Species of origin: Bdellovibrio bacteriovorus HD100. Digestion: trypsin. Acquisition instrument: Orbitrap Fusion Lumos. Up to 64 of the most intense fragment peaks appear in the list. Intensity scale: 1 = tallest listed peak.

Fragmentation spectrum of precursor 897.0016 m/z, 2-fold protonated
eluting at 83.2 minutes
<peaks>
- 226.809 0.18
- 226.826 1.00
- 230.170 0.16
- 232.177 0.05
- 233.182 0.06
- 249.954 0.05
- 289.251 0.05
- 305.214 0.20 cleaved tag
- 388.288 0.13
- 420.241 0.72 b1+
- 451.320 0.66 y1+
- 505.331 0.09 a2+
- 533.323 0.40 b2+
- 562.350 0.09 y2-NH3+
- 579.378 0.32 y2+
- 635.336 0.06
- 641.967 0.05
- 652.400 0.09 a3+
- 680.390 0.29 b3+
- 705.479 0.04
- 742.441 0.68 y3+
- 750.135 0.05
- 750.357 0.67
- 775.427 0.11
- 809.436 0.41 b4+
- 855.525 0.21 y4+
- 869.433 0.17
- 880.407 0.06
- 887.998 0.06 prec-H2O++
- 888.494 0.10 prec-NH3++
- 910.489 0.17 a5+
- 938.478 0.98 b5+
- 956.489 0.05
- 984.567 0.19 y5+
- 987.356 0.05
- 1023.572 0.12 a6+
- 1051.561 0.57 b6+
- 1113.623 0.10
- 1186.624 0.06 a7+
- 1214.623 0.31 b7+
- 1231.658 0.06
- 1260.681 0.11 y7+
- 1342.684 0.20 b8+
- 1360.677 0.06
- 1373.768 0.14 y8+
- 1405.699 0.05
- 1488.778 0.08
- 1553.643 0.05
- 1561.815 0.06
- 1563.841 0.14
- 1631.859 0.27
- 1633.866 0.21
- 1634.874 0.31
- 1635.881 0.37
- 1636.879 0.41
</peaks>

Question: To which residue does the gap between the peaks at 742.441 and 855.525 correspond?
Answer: For a gap of 113.084, the match is leucine or isoleucine (L/I), with residue mass 113.084.

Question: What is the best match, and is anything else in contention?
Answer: [TMTpro]-DIFEEIYQK[TMTpro]
Estimated confidence: 99%